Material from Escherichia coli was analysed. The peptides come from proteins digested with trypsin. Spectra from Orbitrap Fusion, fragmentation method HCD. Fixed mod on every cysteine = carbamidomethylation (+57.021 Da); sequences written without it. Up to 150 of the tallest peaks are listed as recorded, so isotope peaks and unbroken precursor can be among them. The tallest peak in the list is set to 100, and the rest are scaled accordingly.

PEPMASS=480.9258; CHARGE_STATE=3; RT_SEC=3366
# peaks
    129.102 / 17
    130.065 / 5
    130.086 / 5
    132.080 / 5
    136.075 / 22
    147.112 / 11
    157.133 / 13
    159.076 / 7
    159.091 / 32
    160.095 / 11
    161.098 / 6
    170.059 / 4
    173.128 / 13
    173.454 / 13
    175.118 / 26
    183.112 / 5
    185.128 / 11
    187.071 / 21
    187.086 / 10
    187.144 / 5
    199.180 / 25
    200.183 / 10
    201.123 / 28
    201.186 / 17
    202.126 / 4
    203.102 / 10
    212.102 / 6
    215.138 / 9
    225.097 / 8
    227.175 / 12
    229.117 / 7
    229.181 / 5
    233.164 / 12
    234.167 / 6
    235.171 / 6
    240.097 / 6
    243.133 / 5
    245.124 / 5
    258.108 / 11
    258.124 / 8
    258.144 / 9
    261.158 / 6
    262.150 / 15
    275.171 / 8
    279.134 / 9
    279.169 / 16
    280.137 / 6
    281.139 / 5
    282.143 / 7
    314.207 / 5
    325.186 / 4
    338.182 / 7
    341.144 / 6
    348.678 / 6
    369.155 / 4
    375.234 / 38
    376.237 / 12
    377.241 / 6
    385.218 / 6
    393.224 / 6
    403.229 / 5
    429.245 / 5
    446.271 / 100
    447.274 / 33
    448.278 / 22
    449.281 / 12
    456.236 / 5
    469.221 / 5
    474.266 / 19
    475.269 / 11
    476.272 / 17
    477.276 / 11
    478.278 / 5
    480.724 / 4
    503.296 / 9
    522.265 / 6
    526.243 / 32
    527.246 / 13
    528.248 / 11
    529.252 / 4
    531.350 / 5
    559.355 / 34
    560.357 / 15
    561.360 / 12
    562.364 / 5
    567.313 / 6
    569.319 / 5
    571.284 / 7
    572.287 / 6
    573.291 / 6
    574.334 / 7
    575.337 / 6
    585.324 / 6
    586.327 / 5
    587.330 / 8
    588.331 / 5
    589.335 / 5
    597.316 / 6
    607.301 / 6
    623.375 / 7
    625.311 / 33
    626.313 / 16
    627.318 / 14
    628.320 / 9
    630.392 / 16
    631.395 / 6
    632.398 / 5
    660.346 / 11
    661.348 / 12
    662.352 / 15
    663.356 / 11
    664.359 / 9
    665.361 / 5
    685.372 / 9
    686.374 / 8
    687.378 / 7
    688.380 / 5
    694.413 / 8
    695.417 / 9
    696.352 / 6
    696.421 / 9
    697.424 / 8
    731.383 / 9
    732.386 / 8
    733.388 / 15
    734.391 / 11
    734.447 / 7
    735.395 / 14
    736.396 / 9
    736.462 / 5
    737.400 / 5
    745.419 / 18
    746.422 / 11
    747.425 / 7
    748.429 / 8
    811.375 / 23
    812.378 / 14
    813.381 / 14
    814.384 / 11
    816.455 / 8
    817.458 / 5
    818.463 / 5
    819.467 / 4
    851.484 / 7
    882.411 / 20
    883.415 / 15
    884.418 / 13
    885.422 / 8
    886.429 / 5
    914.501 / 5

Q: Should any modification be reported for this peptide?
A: Modifications to report: none.

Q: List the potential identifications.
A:
* HSLMGVADALAISR (0.99)

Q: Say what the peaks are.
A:
175.118  y1
225.097  b2
245.124  y2-NH3
258.108  int. ADA
262.150  y2
338.182  b3
348.678  b7++
375.234  y3
376.237  y3 iso1
377.241  y3 iso2
429.245  y4-NH3
446.271  y4
447.274  y4 iso1
469.221  b4
526.243  b5
527.246  b5 iso1
559.355  y5
560.357  y5 iso1
597.316  a6
607.301  b6-H2O
625.311  b6
626.313  b6 iso1
630.392  y6
631.395  y6 iso1
696.352  b7
745.419  y7
746.422  y7 iso1
747.425  y7 iso2
811.375  b8
812.378  b8 iso1
813.381  b8 iso2
814.384  b8 iso3
816.455  y8
817.458  y8 iso1
818.463  y8 iso2
819.467  y8 iso3
882.411  b9
883.415  b9 iso1
884.418  b9 iso2
885.422  b9 iso3

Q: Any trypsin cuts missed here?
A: No missed cleavages.